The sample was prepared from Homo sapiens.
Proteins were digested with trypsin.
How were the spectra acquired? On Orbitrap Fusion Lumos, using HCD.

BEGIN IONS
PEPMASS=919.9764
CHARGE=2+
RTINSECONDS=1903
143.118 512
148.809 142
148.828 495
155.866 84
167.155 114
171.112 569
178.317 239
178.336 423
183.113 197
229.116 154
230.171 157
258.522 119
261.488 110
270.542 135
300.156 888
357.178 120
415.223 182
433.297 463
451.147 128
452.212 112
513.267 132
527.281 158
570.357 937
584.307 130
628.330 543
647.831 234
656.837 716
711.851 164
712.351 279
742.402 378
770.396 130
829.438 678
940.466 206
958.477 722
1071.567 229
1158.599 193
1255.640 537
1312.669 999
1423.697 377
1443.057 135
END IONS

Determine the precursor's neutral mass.
1837.938 Da, which is the difference m/z − 1.00728 multiplied by 2.

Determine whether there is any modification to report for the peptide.
Yes, list a TMT 6/10/11-plex tag on K16.

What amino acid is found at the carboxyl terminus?
That is lysine (K).

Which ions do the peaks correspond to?
y(2) +GK(+229.16) 433.297, y(3) +H 570.357, y(5) +GD 742.402, y(6) +S 829.438, y(7) +E 958.477, y(8) +L 1071.567, y(9) +S 1158.599, y(10) +P 1255.640, y(10)^2 628.330, y(11) +G 1312.669, y(11)^2 656.837, y(13)^2 +VQ 770.396, b(2) +AV 171.112, b(3) +E 300.156, b(5) +VQ 527.281, b(6) +G 584.307, y(7)-18 940.466, y(11)-18^2 647.831, y(12)-17 1423.697, y(12)-18^2 711.851, y(12)-17^2 712.351, a(2) 143.118, internal-VE 229.116, internal-EVQ 357.178, whole tag 230.171

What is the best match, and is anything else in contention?
AVEVQGPSLESGDHGK(+229.16), 0.99

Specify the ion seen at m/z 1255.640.
For m/z 1255.640, the assignment is y(10): the last 10 residues (PSLESGDHGK), charge 1+.

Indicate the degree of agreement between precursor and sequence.
Computed m/z 919.9759, giving +0.5 ppm error.